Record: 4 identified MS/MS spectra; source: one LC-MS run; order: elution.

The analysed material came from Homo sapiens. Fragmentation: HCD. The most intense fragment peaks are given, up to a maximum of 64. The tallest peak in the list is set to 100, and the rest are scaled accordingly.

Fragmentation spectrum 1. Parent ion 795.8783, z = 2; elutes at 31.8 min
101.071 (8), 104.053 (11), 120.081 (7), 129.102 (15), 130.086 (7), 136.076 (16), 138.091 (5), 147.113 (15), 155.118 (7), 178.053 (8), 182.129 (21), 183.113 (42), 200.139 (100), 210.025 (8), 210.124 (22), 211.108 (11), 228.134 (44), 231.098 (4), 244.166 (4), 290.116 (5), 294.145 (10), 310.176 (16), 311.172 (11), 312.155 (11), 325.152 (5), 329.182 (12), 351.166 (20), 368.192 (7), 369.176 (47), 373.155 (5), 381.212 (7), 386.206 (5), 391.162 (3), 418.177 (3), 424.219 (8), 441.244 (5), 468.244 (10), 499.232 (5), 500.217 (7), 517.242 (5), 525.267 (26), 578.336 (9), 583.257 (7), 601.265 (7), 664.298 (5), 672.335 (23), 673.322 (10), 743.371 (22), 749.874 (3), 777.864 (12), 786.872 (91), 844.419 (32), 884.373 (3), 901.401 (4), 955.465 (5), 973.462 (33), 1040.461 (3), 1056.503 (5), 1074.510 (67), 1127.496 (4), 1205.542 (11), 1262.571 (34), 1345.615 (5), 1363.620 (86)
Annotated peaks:
m/z 147.11: y1 +K
m/z 310.18: y2 +Y
m/z 381.21: y3 +A
m/z 468.24: y4 +S
m/z 525.27: y5 +G
m/z 672.34: y6 +F
m/z 743.37: y7 +A
m/z 844.42: y8 +T
m/z 973.46: y9 +E
m/z 1074.51: y10 +T
m/z 1205.54: y11 +M
m/z 1262.57: y12 +G
m/z 1363.62: y13 +T
m/z 228.13: b2 +QV
m/z 329.18: b3 +T
m/z 386.21: b4 +G
m/z 517.24: b5 +M
m/z 129.10: y1-H2O
m/z 130.09: y1-NH3
m/z 1056.50: y10-H2O
m/z 1345.62: y13-H2O
m/z 210.12: b2-H2O
m/z 211.11: b2-NH3
m/z 311.17: b3-H2O
m/z 312.16: b3-NH3
m/z 368.19: b4-H2O
m/z 369.18: b4-NH3
m/z 499.23: b5-H2O
m/z 500.22: b5-NH3
m/z 601.27: b6-NH3
m/z 901.40: b9-H2O
m/z 101.07: a1
m/z 200.14: a2
m/z 786.87: p-H2O 2+
m/z 231.10: internal TE
m/z 290.12: internal TGM
m/z 391.16: internal TGMT
m/z 104.05: Imm-M
m/z 120.08: Imm-F
m/z 136.08: Imm-Y
Match: QVTGMTETAFGSAYK (99%)

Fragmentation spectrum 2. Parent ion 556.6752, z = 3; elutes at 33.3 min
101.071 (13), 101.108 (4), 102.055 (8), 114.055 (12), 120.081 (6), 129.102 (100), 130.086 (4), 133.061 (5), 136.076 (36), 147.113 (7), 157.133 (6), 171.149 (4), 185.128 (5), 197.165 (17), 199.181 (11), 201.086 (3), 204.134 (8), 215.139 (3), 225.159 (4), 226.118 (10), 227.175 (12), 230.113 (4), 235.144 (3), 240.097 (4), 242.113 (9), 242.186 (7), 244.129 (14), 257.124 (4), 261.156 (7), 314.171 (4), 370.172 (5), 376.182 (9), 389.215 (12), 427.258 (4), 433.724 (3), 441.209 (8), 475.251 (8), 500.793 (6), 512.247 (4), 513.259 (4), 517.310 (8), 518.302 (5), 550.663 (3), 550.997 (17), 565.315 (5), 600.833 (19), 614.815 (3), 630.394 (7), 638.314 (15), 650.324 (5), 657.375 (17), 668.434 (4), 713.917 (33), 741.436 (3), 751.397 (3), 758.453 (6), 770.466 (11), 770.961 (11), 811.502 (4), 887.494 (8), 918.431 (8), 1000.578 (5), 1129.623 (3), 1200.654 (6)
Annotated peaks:
m/z 147.11: y1 +K
m/z 204.13: y2 +G
m/z 389.22: y4 +GQ
m/z 517.31: y5 +K
m/z 630.39: y6 +L
m/z 758.45: y7 +Q
m/z 887.49: y8 +E
m/z 1000.58: y9 +L
m/z 500.79: y9 2+
m/z 1129.62: y10 +E
m/z 565.32: y10 2+
m/z 1200.65: y11 +A
m/z 600.83: y11 2+
m/z 657.38: y12 2+ +L
m/z 713.92: y13 2+ +L
m/z 770.47: y14 2+ +I
m/z 242.19: b2 +KI
m/z 668.43: b6
m/z 129.10: y1-H2O
m/z 130.09: y1-NH3
m/z 225.16: b2-NH3
m/z 101.11: a1
m/z 551.00: p-NH3 3+
m/z 314.17: internal LAE
m/z 427.26: internal LLAE
m/z 101.07: Imm-Q
m/z 102.06: Imm-E
m/z 770.96: y14 2+ isotope
Match: KILLAELEQLKGQGK (99%)

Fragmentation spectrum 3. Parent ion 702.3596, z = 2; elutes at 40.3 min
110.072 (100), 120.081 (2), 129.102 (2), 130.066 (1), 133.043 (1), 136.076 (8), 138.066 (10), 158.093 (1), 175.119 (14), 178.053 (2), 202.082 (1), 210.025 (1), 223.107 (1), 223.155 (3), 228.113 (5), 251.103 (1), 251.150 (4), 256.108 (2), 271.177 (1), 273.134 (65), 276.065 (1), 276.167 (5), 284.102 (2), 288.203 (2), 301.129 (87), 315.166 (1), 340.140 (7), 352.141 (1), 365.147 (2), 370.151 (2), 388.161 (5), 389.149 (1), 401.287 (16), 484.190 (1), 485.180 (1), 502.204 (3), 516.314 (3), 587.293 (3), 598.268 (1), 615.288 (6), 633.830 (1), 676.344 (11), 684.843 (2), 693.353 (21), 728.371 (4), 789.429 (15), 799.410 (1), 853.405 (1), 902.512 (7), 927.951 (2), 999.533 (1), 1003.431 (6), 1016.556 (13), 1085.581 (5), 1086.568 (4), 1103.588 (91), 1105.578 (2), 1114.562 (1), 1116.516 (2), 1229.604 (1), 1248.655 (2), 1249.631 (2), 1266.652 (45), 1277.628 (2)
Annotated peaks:
m/z 175.12: y1 +R
m/z 288.20: y2 +L
m/z 401.29: y3 +L
m/z 516.31: y4 +D
m/z 676.34: y5 +C(cam)
m/z 789.43: y6 +L
m/z 902.51: y7 +L
m/z 1016.56: y8 +N
m/z 1103.59: y9 +S
m/z 1266.65: y10 +Y
m/z 633.83: y10 2+
m/z 301.13: b2 +HY
m/z 388.16: b3 +S
m/z 502.20: b4 +N
m/z 615.29: b5 +L
m/z 728.37: b6 +L
m/z 1003.43: b8 +C(cam)D
m/z 1116.52: b9 +L
m/z 1229.60: b10 +L
m/z 158.09: y1-NH3
m/z 271.18: y2-NH3
m/z 999.53: y8-NH3
m/z 1085.58: y9-H2O
m/z 1086.57: y9-NH3
m/z 1249.63: y10-NH3
m/z 370.15: b3-H2O
m/z 484.19: b4-H2O
m/z 485.18: b4-NH3
m/z 273.13: a2
m/z 587.29: a5
m/z 693.35: p-H2O 2+
m/z 202.08: internal SN
m/z 223.11: internal YS-CO
m/z 251.10: internal YS
m/z 276.07: internal C(cam)D
m/z 315.17: internal SNL
m/z 365.15: internal YSN
m/z 389.15: internal LC(cam)D
m/z 110.07: Imm-H
m/z 133.04: Imm-C(cam)
m/z 136.08: Imm-Y
Match: HYSNLLC(cam)DLLR (99%)

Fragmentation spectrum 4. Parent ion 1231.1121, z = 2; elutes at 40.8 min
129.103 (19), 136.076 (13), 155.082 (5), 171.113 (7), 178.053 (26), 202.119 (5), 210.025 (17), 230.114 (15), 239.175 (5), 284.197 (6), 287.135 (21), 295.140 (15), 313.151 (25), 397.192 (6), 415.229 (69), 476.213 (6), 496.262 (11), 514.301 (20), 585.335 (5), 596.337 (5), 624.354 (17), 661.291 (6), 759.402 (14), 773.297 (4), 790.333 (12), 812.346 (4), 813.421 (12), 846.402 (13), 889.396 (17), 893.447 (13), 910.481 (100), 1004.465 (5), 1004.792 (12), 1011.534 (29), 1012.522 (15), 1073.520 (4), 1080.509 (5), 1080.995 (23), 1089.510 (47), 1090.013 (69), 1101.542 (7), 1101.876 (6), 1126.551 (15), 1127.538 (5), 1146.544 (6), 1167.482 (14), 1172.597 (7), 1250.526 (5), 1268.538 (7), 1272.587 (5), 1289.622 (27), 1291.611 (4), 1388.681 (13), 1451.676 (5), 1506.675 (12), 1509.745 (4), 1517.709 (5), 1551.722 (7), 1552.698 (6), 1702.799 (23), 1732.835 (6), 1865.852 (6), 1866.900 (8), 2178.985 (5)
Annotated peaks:
m/z 230.11: y2 +PN
m/z 287.14: y3 +G
m/z 415.23: y4 +K
m/z 514.30: y5 +V
m/z 585.34: y6 +A
m/z 813.42: y8 +PM
m/z 910.48: y9 +P
m/z 1011.53: y10 +T
m/z 1126.55: y11 +D
m/z 1289.62: y12 +Y
m/z 1388.68: y13 +V
m/z 1517.71: y14 +E
m/z 1702.80: y16 +GQ
m/z 1865.85: y17 +Y
m/z 1089.51: y20 2+ +PSQ
m/z 171.11: b2 +GL
m/z 284.20: b3 +L
m/z 596.34: b6 +PSQ
m/z 759.40: b7 +Y
m/z 1073.52: b10 +GQE
m/z 1172.60: b11 +V
m/z 1551.72: b14 +YDT
m/z 893.45: y9-NH3
m/z 1272.59: y12-NH3
m/z 1080.51: y20-H2O 2+
m/z 1081.00: y20-NH3 2+
m/z 155.08: internal GP
m/z 295.14: internal PSQ-H2O
m/z 313.15: internal PSQ
m/z 397.19: internal PPMA
m/z 476.21: internal PSQY
m/z 496.26: internal PPMAV
m/z 624.35: internal PPMAVK
m/z 661.29: internal PSQYGQ
m/z 136.08: Imm-Y
m/z 1090.01: y20 2+ isotope
Match: GLLPSQYGQEVYDTPPMAVKGPN (99%)